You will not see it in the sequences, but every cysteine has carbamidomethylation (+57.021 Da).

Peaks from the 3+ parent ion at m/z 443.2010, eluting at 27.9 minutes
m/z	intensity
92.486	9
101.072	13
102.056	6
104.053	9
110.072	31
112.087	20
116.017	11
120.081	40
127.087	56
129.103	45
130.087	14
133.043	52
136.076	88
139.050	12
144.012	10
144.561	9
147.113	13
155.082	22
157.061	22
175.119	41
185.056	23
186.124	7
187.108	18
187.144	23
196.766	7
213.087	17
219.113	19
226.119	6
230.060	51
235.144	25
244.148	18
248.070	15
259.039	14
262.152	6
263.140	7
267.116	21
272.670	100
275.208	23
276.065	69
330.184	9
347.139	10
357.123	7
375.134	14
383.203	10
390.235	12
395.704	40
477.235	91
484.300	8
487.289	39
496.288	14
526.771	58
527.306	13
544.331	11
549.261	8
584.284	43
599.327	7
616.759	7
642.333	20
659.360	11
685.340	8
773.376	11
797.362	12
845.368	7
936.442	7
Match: CDVYMDGGVRR
How sure: confident, 99%
Modifications: only the fixed ones
Chemical formula: C53H86N18O18S2
Calculated monoisotopic mass: 1326.5809 Da
Share of listed intensity explained: 52%
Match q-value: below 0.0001
Protein: (S)-2-hydroxy-acid oxidase (hao1, A0A8C4EIC0)
Taxon: Dicentrarchus labrax
Precursor neutral mass: 1326.581 Da
Order not fixed by the main ion series: G7-R10
Annotated peaks:
92.486	9	?
101.072	13	?
102.056	6	?
104.053	9	imm M
110.072	31	?
112.087	20	imm R-17
116.017	11	?
120.081	40	?
127.087	56	?
129.103	45	?
130.087	14	?
133.043	52	a1
136.076	88	imm Y
139.050	12	?
144.012	10	?
144.561	9	?
147.113	13	?
155.082	22	?
157.061	22	?
175.119	41	y1
185.056	23	?
186.124	7	?
187.108	18	?
187.144	23	?
196.766	7	?
213.087	17	?
219.113	19	?
226.119	6	?
230.060	51	?
235.144	25	internal VY-28
244.148	18	?
248.070	15	a2
259.039	14	?
262.152	6	?
263.140	7	internal VY
267.116	21	?
272.670	100	y5^2+
275.208	23	?
276.065	69	b2
330.184	9	y6^2+
347.139	10	a3
357.123	7	b3-18
375.134	14	b3
383.203	10	?
390.235	12	?
395.704	40	y7^2+
477.235	91	y8^2+
484.300	8	?
487.289	39	?
496.288	14	?
526.771	58	y9^2+
527.306	13	y5-17
544.331	11	y5
549.261	8	?
584.284	43	y10^2+
599.327	7	?
616.759	7	?
642.333	20	y6-17
659.360	11	y6
685.340	8	?
773.376	11	y7-17
797.362	12	?
845.368	7	?
936.442	7	y8-17

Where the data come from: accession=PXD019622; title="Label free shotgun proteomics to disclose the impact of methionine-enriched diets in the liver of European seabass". The sample was taken from Dicentrarchus labrax. Conditions of this sample: material: liver; time: 85 days of feeding. Proteolytic enzyme: trypsin. Spectrometer: Q Exactive.